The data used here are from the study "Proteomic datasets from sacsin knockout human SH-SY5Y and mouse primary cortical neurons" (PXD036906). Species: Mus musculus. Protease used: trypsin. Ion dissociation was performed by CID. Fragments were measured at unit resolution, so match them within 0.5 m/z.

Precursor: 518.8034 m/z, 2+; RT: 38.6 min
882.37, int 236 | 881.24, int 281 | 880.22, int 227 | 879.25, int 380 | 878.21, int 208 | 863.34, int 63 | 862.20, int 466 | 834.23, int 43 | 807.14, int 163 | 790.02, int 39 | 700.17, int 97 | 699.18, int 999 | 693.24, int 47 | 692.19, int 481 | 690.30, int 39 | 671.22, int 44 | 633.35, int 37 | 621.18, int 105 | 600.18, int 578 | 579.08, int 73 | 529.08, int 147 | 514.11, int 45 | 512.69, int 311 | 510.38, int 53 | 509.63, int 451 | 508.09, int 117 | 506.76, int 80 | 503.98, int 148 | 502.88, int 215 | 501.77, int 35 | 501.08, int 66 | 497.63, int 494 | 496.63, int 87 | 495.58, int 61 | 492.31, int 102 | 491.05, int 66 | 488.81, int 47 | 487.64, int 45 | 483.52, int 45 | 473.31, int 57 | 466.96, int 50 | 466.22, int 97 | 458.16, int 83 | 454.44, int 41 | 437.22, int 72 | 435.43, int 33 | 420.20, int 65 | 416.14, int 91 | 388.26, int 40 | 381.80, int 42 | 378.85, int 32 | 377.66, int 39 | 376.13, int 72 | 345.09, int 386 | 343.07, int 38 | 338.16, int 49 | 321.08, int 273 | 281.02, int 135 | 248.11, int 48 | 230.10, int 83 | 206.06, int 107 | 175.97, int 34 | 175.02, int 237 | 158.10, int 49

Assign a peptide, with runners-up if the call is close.
[TMT6plex]-DALAVYR (prob. 0.99)

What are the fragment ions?
b5 (699.18), b4 (600.18), y6 (692.19), b6 (862.20), precursor-H2O²⁺ (509.63), b1 (345.09), y2-NH3 (321.08), y1 (175.02), b3 (529.08), y4 (508.09), y5 (621.18), b5 M+1 (700.17), b2 (416.14), y3 (437.22), a3 (501.08), y4-NH3 (491.05), b6 M+1 (863.34), y2 (338.16), y6 M+1 (693.24), a5 (671.22)

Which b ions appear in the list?
b1, b2, b3, b4, b5 and b6.

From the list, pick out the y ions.
y1, y2, y3, y4, y5 and y6.